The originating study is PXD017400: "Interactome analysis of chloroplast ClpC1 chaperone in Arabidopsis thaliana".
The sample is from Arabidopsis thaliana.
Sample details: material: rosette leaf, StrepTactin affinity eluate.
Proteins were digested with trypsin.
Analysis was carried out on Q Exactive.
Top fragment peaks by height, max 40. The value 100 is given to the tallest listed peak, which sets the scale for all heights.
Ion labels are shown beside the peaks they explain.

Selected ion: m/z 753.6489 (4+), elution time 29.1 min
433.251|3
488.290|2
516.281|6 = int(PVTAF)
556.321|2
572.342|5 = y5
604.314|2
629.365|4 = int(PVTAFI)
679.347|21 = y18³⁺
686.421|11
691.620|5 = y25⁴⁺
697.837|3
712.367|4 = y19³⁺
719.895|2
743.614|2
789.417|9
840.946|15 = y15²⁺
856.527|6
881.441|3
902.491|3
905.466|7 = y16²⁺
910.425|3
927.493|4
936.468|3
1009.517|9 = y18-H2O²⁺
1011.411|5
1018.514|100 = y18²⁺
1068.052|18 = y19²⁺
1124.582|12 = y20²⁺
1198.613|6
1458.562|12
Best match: TFPVTAFIVPEEPAKEEPAKEEPAKEK
Confidence in the match: low
Precursor neutral mass: 3010.566 Da